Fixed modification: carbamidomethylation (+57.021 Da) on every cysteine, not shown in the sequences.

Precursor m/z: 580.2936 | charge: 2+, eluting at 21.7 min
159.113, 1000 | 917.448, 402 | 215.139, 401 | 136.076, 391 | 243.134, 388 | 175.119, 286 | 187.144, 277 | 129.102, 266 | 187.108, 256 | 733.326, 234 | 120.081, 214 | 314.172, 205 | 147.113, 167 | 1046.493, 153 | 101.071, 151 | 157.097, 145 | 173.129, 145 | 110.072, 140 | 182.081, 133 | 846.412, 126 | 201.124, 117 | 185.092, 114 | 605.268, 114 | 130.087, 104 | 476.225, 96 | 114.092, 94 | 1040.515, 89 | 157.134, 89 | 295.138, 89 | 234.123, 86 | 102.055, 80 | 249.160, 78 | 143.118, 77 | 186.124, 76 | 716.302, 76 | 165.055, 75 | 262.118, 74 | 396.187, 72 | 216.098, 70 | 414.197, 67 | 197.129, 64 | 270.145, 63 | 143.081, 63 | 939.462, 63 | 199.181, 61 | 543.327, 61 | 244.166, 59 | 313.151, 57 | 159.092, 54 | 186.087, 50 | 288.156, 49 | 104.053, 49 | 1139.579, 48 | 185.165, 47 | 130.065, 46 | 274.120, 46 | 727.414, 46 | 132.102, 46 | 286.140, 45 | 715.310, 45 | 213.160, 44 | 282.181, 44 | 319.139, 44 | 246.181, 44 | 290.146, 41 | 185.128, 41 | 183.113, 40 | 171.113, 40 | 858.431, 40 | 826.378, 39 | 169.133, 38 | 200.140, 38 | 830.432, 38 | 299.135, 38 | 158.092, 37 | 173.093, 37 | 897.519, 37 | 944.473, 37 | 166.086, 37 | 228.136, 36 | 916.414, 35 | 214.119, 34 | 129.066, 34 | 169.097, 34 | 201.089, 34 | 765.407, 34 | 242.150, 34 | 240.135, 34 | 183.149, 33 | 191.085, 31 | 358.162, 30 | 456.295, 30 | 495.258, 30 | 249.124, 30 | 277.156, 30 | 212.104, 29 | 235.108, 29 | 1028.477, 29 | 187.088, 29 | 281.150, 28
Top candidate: IEAIQEWDR, very strong, 99%
Modified residues: none | Chemical formula: C51H78N14O17 | Monoisotopic mass: 1158.5669 Da | Share of listed intensity explained: 30% | Cleavages seen: 8 of 8 | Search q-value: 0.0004 | Protein's organism: Saccharomyces cerevisiae
Ions assigned:
175.119	y1
290.146	y2
476.225	y3
605.268	y4
733.326	y5
846.412	y6
917.448	y7
1046.493	y8
243.134	b2
314.172	b3
158.092	y1-NH3
715.310	y5-H2O
716.302	y5-NH3
358.162	y5-H2O 2+
1028.477	y8-H2O
215.139	a2
101.071	Q immonium
102.055	E immonium
159.092	W immonium

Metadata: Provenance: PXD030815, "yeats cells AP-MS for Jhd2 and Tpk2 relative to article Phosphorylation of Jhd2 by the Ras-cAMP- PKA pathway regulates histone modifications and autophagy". Organism: Saccharomyces cerevisiae. The digestion used trypsin. Spectra were acquired by HCD fragmentation; the instrument was Q Exactive HF.